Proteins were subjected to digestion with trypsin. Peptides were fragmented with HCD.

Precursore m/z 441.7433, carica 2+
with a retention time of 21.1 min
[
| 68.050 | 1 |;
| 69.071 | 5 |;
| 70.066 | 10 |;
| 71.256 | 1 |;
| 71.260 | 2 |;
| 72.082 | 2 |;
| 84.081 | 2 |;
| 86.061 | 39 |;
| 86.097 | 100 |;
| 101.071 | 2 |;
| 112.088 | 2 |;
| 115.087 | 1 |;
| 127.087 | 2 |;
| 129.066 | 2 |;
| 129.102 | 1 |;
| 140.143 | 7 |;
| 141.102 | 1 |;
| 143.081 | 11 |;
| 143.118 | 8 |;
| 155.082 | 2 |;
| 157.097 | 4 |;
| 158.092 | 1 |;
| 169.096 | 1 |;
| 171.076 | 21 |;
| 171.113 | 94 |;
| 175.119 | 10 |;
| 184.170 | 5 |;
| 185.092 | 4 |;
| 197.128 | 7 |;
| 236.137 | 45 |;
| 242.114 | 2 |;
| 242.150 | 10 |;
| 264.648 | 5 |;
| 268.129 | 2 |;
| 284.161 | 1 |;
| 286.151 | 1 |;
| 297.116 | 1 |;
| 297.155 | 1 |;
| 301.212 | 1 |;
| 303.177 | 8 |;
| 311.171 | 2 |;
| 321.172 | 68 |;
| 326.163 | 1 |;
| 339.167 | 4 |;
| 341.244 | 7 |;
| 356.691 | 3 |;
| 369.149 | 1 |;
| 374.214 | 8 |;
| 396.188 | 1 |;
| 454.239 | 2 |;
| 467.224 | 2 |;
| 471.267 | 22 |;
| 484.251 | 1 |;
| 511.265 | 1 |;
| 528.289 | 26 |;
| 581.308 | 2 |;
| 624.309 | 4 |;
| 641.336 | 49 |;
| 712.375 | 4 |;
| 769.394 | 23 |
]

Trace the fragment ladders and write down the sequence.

For precursor m/z 441.7433 and charge 2+: neutral mass 881.472 Da.

The y ladder begins at 19.018 (water plus a proton) and is read from the C-terminus:
y1 175.119: +156.101 = R
y(n) 303.177: +128.058 = maybe Q, or A + G; order not shown
y(n) 374.214: +71.037 = A
y(n) 471.267: +97.053 = P
y(n) 528.289: +57.022 = G
y(n) 641.336: +113.047 = P(+15.99)
y(n) 712.375: +71.039 = A
y(n) 769.394: +57.019 = G
From the end of the y ladder to the whole peptide (MH+): 113.09 = L/I

b ladder, read from the N-terminal end, beginning with a proton (1.007):
b2 171.113: +170.106 = maybe A + V, or G + L/I; order not shown
b3 242.150: +71.037 = A

Reading, N- to C-terminus: LGAP(ox)GPA<gap 128.058>R (unresolved stretches are given as masses). L = Leu or Ile.

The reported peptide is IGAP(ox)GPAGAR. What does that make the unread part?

GA weighs 128.059, for the gap of 128.058.
Total: 881.472 Da calculated, 881.472 Da from the precursor.

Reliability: fairly confident
Annotation:
- 70.066: Imm-P
- 86.097: Imm-L/I
- 101.071: internal GA-CO
- 112.088: Imm-R-NH3
- 127.087: internal GP-CO
- 129.066: internal GA
- 141.102: internal PA-CO
- 143.081: internal P(ox)G-CO
- 143.118: a2
- 155.082: internal GP
- 157.097: internal AP(ox)-CO
- 158.092: y1-NH3
- 169.096: internal PA
- 171.076: internal P(ox)G
- 171.113: b2
- 175.119: y1
- 185.092: internal AP(ox)
- 236.137: y5++
- 242.114: internal GAP(ox)
- 242.150: b3
- 264.648: y6++
- 268.129: internal P(ox)GP
- 286.151: y3-NH3
- 297.155: internal PAGA
- 303.177: y3
- 321.172: y7++
- 339.167: internal AP(ox)GP
- 356.691: y8++
- 374.214: y4
- 396.188: internal P(ox)GPAG
- 454.239: y5-NH3
- 467.224: internal P(ox)GPAGA
- 471.267: y5
- 511.265: y6-NH3
- 528.289: y6
- 624.309: y7-NH3
- 641.336: y7
- 712.375: y8
- 769.394: y9